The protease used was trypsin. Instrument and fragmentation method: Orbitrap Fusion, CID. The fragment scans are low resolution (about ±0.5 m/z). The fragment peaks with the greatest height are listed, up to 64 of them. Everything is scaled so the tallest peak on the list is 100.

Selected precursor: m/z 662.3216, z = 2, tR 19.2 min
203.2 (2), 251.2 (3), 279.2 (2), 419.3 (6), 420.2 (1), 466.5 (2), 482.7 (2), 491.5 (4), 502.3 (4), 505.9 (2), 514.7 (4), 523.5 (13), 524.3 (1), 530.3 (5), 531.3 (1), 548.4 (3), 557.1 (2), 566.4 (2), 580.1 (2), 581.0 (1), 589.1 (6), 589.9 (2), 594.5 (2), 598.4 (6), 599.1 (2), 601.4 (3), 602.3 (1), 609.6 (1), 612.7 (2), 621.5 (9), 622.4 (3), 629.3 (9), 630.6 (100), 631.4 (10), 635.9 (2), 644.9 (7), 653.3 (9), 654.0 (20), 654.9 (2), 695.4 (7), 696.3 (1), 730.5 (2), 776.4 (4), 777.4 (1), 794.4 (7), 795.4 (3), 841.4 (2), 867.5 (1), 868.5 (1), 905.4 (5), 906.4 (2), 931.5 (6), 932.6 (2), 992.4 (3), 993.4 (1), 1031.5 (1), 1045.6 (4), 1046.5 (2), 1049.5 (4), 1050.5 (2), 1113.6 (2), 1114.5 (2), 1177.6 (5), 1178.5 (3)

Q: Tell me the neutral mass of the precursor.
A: Neutral mass = 2 × (m/z − 1.00728) = 1322.629 Da.

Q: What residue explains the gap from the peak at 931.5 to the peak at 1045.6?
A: The residue mass of asparagine (N) is 114.0, which matches the gap of 114.1.

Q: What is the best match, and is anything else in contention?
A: FMNHVM(+15.99)ESGKK [almost certain]

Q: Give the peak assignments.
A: 251.2 is a2; 419.3 is y4; 420.2 is y4 M+1; 502.3 is a4; 523.5 is y9^2+; 530.3 is b4; 548.4 is y5; 601.4 is a5; 629.3 is b5; 653.3 is prec-H2O^2+; 695.4 is y6; 696.3 is y6 M+1; 794.4 is y7; 795.4 is y7 M+1; 905.4 is b7; 906.4 is b7 M+1; 931.5 is y8; 932.6 is y8 M+1; 992.4 is b8; 993.4 is b8 M+1; 1045.6 is y9; 1046.5 is y9 M+1; 1049.5 is b9; 1050.5 is b9 M+1; 1177.6 is b10; 1178.5 is b10 M+1

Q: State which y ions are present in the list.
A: y4, y5, y6, y7, y8 and y9.

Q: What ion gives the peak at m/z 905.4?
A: m/z 905.4, ion b7, the first 7 residues (FMNHVME), charge 1+.

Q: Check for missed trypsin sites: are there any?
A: The peptide has 1, after K10.